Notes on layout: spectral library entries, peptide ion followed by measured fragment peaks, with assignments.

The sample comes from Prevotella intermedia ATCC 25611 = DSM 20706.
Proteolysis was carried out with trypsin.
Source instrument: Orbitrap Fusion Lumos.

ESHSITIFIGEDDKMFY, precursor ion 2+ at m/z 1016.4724
110.071 [518] <Imm-H> / 120.080 [222] <Imm-F> / 129.102 [881] / 187.071 [128] <GE internal> / 225.098 [397] <SH internal> / 226.118 [187] / 244.129 [288] <DK internal> / 251.121 [244] <MF-CO internal>
279.116 [164] <MF internal> / 296.124 [181] / 318.120 [194] / 323.135 [169] / 329.150 [197] <y(2)+> / 336.130 [706] <b(3)-H2O+> / 341.146 [140] / 354.141 [664] <b(3)+>
359.156 [185] <DDK internal> / 362.207 [126] <TIF internal> / 395.168 [183] / 405.152 [319] / 413.178 [128] <a(4)+> / 417.125 [344] <GEDD internal> / 421.220 [139] / 423.163 [1000] <b(4)-H2O+>
441.173 [871] <b(4)+> / 490.197 [117] <DDKM internal> / 508.252 [318] / 518.236 [274] / 526.262 [198] <a(5)+> / 527.210 [255] / 530.210 [150] / 536.247 [873] <b(5)-H2O+>
545.221 [291] / 554.257 [391] <b(5)+> / 588.286 [184] <y(4)+> / 619.284 [534] / 637.294 [925] <b(6)-H2O+> / 655.305 [568] <b(6)+> / 658.250 [217] / 658.306 [220]
676.261 [427] / 703.313 [131] <y(5)+> / 732.368 [392] / 750.379 [815] <b(7)-H2O+> / 756.400 [165] / 768.390 [414] <b(7)+> / 771.335 [147] / 789.346 [163]
805.375 [266] / 823.330 [346] / 897.447 [403] <b(8)-H2O+> / 915.458 [555] <b(8)+> / 918.404 [234] / 936.414 [438] / 1004.403 [294] <y(8)+> / 1010.531 [137] <b(9)-H2O+>
1028.542 [223] <b(9)+> / 1083.482 [217] / 1096.573 [156] / 1132.536 [171] / 1150.545 [223] / 1160.572 [206] / 1264.557 [247] <y(10)+> / 1478.688 [173] <y(12)+>
Reliability: 99%

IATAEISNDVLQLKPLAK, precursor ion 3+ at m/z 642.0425
129.102 [189] <y(1)-H2O+> / 130.086 [98] <y(1)-NH3+> / 136.075 [73] / 145.097 [246] <AT-CO internal> / 147.113 [172] <y(1)+> / 157.133 [606] <a(2)+> / 173.092 [418] <AT internal> / 178.250 [74]
185.128 [763] <b(2)+> / 197.128 [76] / 201.087 [147] <AE internal> / 215.139 [113] / 218.150 [140] <y(2)+> / 226.118 [68] / 242.149 [78] <LQ internal> / 268.166 [156] <b(3)-H2O+>
284.123 [70] <TAE-H2O internal> / 286.176 [216] <b(3)+> / 302.135 [413] <TAE internal> / 314.172 [67] <AEI internal> / 317.109 [157] <SND internal> / 339.203 [94] <b(4)-H2O+> / 373.172 [133] <ATAE internal> / 410.276 [70] <y(4)-H2O+>
415.220 [79] <TAEI internal> / 416.178 [106] <SNDV internal> / 428.287 [1000] <y(4)+> / 430.192 [69] <ISND internal> / 468.245 [95] <b(5)-H2O+> / 486.257 [112] <b(5)+> / 505.343 [74] <y(9)++> / 529.260 [65]
541.226 [69] / 556.324 [77] / 556.382 [414] <y(5)+> / 598.344 [118] / 598.679 [152] / 619.877 [114] <y(11)++> / 636.040 [68] <parent-H2O+++> / 663.394 [567] <y(12)++>
669.466 [248] <y(6)+> / 719.935 [488] <y(13)++> / 770.404 [75] / 775.451 [193] <y(14)-H2O++> / 780.505 [92] <y(7)-NH3+> / 784.457 [373] <y(14)++> / 797.525 [394] <y(7)+> / 819.975 [282] <y(15)++>
861.467 [66] / 870.500 [355] <y(16)++> / 877.389 [61] / 888.503 [63] / 897.431 [64] <b(9)-H2O+> / 897.518 [77] / 906.016 [188] <y(17)++> / 910.609 [565] <y(8)+>
997.489 [60] <b(10)-NH3+> / 1009.678 [154] <y(9)+> / 1124.706 [117] <y(10)+> / 1125.706 [151] <y(10)+ 13C> / 1238.748 [152] <y(11)+> / 1325.777 [422] <y(12)+> / 1438.861 [83] <y(13)+> / 1439.870 [87] <y(13)+ 13C>
Reliability: 99%